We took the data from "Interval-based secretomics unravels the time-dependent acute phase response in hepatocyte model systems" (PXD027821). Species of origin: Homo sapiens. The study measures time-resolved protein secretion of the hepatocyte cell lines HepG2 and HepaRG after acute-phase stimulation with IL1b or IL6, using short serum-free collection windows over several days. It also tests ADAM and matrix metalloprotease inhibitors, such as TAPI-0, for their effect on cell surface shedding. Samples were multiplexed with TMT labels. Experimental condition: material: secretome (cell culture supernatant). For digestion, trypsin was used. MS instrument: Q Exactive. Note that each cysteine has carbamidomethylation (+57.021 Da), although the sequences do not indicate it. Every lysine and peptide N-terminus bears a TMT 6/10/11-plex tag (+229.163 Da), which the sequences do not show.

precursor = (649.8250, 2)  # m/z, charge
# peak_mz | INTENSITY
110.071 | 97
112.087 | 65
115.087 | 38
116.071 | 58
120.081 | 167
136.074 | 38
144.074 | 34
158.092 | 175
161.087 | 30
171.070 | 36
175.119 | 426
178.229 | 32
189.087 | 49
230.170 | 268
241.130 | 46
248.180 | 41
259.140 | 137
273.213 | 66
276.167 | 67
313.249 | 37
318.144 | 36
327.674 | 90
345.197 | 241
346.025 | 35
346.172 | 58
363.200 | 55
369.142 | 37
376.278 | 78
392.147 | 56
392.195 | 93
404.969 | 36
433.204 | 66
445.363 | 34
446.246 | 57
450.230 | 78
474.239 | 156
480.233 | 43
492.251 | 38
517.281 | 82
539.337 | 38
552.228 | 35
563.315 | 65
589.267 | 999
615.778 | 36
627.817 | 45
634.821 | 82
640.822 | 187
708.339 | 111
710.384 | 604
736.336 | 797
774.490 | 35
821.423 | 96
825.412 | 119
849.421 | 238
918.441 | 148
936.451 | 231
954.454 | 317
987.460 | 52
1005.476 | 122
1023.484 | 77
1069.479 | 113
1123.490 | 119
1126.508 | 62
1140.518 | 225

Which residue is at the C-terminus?
That is arginine (R).

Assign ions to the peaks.
112.087: Imm-R-NH3; 120.081: Imm-F; 158.092: y(1)-NH3; 175.119: y(1); 189.087: ST internal; 230.170: tag ion; 259.140: y(2)-NH3; 276.167: y(2); 345.197: b(1); 346.172: y(3)-NH3; 363.200: y(3); 392.147: EDF internal; 433.204: y(4)-NH3; 446.246: a(2); 450.230: y(4); 474.239: b(2); 563.315: y(5); 589.267: b(3); 640.822: precursor-H2O^2; 708.339: a(4); 710.384: y(6); 736.336: b(4); 821.423: a(5); 825.412: y(7); 849.421: b(5); 918.441: b(6)-H2O; 936.451: b(6); 954.454: y(8); 1005.476: b(7)-H2O; 1023.484: b(7)

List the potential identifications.
DEDFLSSTR
Est. probability: 0.99

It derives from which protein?
Multiple PDZ domain protein (MPDZ, O75970), residues 497 to 505.

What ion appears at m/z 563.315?
The ion at m/z 563.315 is y(5), corresponding to the last 5 residues (LSSTR), charge 1+.

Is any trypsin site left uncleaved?
None were missed.

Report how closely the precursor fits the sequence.
Computed m/z 649.8249, giving +0.1 ppm error.